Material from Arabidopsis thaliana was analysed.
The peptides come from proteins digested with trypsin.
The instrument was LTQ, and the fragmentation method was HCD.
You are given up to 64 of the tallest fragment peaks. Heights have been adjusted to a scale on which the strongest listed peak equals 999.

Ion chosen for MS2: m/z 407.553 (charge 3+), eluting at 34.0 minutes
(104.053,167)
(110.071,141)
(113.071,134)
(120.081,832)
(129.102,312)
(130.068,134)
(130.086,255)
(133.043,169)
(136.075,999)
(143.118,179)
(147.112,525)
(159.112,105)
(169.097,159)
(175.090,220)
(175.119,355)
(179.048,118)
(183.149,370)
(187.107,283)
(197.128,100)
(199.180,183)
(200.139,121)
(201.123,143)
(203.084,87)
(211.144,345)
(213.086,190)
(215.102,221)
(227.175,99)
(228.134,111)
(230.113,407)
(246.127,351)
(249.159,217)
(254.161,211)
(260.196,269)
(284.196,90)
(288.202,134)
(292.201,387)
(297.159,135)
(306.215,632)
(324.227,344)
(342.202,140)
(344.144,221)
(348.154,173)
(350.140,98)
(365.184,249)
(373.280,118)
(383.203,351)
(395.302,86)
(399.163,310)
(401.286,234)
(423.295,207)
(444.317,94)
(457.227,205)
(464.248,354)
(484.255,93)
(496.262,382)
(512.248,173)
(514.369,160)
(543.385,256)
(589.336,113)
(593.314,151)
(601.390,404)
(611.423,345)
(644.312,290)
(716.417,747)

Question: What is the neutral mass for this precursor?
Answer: Evaluating 3 × (m/z − 1.00728) gives 1219.637 Da.

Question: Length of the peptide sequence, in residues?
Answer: Length: 10 residues.

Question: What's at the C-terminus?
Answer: It is lysine (K).

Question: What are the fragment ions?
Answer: 147.112 y1+; 365.184 y2+; 464.248 y3+; 484.255 y8++; 254.161 b2+; 383.203 b3+; 644.312 b6+; 129.102 y1-H2O+; 130.086 y1-NH3+; 348.154 y2-NH3+; 228.134 internal GGL; 120.081 imm(F)

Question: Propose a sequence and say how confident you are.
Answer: RPEFGGLVW[+31.9898]K
Confidence in the match: probable, 90%
Competing matches: none

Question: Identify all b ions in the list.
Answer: b2, b3 and b6.

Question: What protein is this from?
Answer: Subtilisin-like protease SBT1.3 (SBT1.3, Q9FLI4), residues 753 to 762 (not unique: other genes encoding it, 2).

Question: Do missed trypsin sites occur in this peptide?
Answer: Count: 0.

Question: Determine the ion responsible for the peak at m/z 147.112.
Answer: Ion y1+ is the peak at m/z 147.112: the last residue (K), charge 1+.